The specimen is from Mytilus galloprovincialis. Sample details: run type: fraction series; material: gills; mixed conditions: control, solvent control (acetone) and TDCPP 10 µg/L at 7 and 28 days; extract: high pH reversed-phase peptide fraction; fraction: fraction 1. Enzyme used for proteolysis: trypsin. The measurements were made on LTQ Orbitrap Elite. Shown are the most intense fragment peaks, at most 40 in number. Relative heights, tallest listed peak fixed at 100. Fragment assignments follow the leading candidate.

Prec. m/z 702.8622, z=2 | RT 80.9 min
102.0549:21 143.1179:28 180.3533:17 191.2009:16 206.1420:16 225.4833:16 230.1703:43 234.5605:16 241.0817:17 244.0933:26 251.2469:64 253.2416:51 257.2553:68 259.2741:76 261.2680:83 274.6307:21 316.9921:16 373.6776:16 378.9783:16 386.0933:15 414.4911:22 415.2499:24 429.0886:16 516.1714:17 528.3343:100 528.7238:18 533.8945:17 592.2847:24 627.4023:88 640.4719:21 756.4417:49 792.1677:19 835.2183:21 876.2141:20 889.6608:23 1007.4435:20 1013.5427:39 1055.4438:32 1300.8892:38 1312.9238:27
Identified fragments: [(415.2499, "b2"), (528.3343, "b3"), (627.4023, "b4"), (756.4417, "b5"), (1013.5427, "b7"), (102.0549, "imm. E"), (230.1703, "tag ion")]
Ranking:
- [TMT6plex]-GQLVEQESATN 98%
Modified residues: a TMT 6/10/11-plex tag on the N-terminus
Formula: C55[13C]4H98N15[15N]O23
Calculated monoisotopic mass: 1403.7095 Da
Precursor error: +0.2 ppm
Bond coverage: 5 of 10
Protein match: Oligopeptidase A (MGAL_10B077997, A0A8B6HDJ6)
Residues: 600-610
Species: Mytilus galloprovincialis